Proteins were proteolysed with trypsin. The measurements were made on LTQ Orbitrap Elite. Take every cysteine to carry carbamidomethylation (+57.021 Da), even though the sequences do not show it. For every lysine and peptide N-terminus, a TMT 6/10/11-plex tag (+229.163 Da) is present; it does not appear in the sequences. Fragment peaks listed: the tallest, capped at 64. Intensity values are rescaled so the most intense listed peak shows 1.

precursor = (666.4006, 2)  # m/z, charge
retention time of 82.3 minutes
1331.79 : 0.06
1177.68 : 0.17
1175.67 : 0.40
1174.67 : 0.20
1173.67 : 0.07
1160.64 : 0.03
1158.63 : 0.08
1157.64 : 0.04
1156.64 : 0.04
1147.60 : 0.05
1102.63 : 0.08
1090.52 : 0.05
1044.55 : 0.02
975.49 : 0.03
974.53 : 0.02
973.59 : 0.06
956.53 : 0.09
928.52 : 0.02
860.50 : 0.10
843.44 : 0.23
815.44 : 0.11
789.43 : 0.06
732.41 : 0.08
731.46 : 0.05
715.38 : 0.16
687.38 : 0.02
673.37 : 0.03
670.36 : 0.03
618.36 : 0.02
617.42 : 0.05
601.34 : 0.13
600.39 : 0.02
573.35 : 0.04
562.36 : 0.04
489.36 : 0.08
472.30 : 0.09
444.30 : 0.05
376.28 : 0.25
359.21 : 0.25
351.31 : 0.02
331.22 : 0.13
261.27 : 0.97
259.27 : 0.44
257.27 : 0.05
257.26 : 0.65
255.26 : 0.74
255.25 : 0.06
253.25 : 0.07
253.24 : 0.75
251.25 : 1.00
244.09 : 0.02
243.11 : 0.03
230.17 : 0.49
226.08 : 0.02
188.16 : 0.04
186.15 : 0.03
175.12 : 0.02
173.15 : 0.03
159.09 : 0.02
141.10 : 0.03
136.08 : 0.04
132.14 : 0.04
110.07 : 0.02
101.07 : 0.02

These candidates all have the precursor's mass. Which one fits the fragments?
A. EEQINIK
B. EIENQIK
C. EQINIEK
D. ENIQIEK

B, peptide EIENQIK. Count the b and y ions that match: 6 for A, 12 for B, 4 for C and 4 for D.

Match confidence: 98%
Fragment ions: immonium Q 101.07 | tag ion 230.17 | a(1) 331.22 | b(1) 359.21 | y(1) 376.28 | a(2) 444.30 | b(2) 472.30 | y(2) 489.36 | a(3) 573.35 | y(3)-NH3 600.39 | b(3) 601.34 | y(3) 617.42 | a(4) 687.38 | b(4) 715.38 | y(4) 731.46 | a(5) 815.44 | b(5) 843.44 | y(5) 860.50 | b(6) 956.53 | y(6) 973.59 | p 1331.79